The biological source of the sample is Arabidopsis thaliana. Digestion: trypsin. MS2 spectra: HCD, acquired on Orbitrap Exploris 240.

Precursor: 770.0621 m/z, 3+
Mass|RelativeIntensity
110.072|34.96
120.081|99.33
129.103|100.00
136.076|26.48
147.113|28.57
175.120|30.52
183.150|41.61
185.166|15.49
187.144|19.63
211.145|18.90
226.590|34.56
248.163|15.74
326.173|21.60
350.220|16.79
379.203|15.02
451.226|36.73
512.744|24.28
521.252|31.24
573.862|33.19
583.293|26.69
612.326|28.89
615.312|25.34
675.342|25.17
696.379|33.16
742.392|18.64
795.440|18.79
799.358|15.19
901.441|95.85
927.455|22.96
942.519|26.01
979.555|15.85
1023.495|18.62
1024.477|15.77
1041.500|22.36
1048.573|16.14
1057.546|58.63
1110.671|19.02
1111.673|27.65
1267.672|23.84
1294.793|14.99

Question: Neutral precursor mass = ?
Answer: The neutral mass is 2307.164 Da, from (m/z − 1.00728) × 3.

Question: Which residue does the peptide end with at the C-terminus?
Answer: Lysine, i.e. K.

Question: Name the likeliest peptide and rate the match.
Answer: GGSGGPKEEKNPIDFVLGFMTK
Conf.: 99%

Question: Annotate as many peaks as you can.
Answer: 120.081 imm(F), 129.103 y1-H2O+, 147.113 y1+, 183.150 PI-CO internal, 211.145 PI internal, 248.163 y2+, 326.173 PID internal, 379.203 y3+, 512.744 b11-NH3++, 521.252 b11++, 583.293 y5+, 696.379 y6+, 795.440 y7+, 799.358 b9+, 927.455 b10+, 942.519 y8+, 1023.495 b11-H2O+, 1024.477 b11-NH3+, 1041.500 b11+, 1057.546 y9+, 1267.672 y11+

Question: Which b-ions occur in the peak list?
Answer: b9, b10 and b11.